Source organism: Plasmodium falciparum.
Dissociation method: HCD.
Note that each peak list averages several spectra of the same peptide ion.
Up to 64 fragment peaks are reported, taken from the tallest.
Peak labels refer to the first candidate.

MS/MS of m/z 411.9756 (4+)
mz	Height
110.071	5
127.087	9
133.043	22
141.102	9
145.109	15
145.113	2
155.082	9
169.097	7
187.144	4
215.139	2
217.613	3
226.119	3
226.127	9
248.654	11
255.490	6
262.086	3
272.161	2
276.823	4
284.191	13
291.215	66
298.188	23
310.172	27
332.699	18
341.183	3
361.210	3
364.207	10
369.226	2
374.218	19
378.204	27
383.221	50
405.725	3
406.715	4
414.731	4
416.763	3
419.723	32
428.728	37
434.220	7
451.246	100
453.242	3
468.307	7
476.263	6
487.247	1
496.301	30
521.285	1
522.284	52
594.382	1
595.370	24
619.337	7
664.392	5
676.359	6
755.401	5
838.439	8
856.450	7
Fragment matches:
H immonium: 110.071
internal GP-CO: 127.087
C(cam) immonium: 133.043
internal PA-CO: 141.102
cleaved tag: 145.109
internal GP: 155.082
internal PA: 169.097
internal TL-CO: 187.144
internal TL: 215.139
y2-NH3++: 217.613
internal GPA: 226.119
y2++: 226.127
b3++: 248.654
internal C[Carbamidomethyl]T: 262.086
internal TLG: 272.161
y1+: 291.215
b4++: 298.188
y4++: 310.172
b5++: 378.204
b2+: 383.221
b6-H2O++: 419.723
b6++: 428.728
y2-NH3+: 434.220
y2+: 451.246
a3+: 468.307
b7-H2O++: 476.263
b3+: 496.301
y3+: 522.284
b4+: 595.370
y4+: 619.337
y5+: 676.359
b5+: 755.401
b6-H2O+: 838.439
b6+: 856.450
Sequence: [iTRAQ4plex]-THIVC[Carbamidomethyl]TLGPAC[Carbamidomethyl]K[iTRAQ4plex] - 0.99
Chemical formula: C65[13C]6H121N19[15N]2O19S2
Intensity explained: 86%
Backbone bonds with an ion: 10 of 11
Residues whose order the peaks leave open: T1-H2